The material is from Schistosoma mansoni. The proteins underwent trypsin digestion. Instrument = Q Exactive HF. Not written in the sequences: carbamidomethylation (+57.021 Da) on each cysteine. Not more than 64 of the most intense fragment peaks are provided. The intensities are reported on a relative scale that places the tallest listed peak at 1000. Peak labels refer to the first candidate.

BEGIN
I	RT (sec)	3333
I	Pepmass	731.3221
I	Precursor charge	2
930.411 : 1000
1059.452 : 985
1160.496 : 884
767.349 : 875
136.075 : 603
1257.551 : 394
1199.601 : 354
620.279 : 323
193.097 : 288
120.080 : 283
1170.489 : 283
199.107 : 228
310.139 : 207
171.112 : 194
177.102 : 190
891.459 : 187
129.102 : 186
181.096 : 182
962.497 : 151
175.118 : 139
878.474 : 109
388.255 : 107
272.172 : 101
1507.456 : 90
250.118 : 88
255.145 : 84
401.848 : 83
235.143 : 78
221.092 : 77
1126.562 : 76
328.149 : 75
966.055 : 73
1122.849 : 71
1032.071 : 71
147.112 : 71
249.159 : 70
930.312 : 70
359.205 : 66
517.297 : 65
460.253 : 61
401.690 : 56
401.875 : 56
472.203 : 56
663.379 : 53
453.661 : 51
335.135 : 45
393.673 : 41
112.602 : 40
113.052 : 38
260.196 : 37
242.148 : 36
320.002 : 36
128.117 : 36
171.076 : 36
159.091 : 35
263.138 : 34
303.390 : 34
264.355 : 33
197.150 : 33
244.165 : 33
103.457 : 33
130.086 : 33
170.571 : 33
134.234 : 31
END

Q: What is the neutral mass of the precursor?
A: The value is 1460.630 Da, the product of (m/z − 1.00728) and 2.

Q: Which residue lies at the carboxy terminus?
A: R, arginine.

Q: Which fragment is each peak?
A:
immonium F 120.080
immonium Y 136.075
int. PT-CO 171.112
y1 175.118
a2 177.102
int. PT-H2O 181.096
int. PT 199.107
y2-NH3 255.145
y2 272.172
int. PTE-H2O 310.139
int. PTE 328.149
y3 359.205
y4 460.253
y5 620.279
y6 767.349
y7 930.411
y8 1059.452
y9 1160.496
y10 1257.551

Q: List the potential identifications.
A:
#1 GFPTEYFCTSPR [99%]

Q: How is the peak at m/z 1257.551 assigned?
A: The peak at m/z 1257.551 is y10: the last 10 residues (PTEYFCTSPR), charge 1+.

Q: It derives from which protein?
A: Hypoxanthine-guanine phosphoribosyltransferase (HGPRT, P09383), residues 73 to 84 (not unique: other genes encoding it, 2).

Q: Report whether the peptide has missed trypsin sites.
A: No missed cleavages.

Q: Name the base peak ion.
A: m/z 930.411, ion y7, the last 7 residues (YFCTSPR), charge 1+.